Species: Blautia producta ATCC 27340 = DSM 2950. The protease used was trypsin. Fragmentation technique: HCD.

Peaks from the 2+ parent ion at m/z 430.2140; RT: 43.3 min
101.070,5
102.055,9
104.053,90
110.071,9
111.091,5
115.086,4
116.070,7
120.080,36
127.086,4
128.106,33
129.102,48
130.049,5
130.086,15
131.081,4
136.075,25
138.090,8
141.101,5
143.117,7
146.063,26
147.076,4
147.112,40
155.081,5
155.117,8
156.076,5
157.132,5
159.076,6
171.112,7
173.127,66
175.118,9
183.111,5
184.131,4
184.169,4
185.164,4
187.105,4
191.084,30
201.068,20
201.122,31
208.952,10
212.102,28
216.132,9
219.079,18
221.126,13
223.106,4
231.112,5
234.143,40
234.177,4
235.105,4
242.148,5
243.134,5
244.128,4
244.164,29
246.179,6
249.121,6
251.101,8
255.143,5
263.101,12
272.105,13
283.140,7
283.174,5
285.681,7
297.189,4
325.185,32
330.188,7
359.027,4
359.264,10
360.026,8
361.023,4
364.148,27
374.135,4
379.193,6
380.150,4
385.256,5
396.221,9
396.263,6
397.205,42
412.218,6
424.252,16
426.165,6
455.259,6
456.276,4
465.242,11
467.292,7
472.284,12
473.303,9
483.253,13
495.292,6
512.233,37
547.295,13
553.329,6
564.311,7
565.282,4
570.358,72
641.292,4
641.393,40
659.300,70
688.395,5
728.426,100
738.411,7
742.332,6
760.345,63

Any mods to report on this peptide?
No, there is none to report.

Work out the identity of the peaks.
659.300 [y5] | 173.127 [a2] | 760.345 [y6] | 129.102 [y1-H2O] | 397.205 [y3] | 234.143 [y2] | 147.112 [y1] | 512.233 [y4] | 120.080 [imm. F] | 201.122 [b2] | 364.148 [internal TFD] | 136.075 [imm. Y] | 130.086 [y1-NH3] | 216.132 [y2-H2O] | 742.332 [y6-H2O] | 379.193 [y3-H2O] | 426.165 [internal FDY] | 183.111 [b2-H2O] | 641.292 [y5-H2O]

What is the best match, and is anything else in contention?
#1 VTFDYSK (99%)

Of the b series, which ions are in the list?
b2.

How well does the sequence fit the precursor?
+1.3 ppm, based on a calculated m/z of 430.2134.

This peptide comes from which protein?
Glucose-6-phosphate isomerase (pgi, A0A7G5MPN6), residues 5 to 11.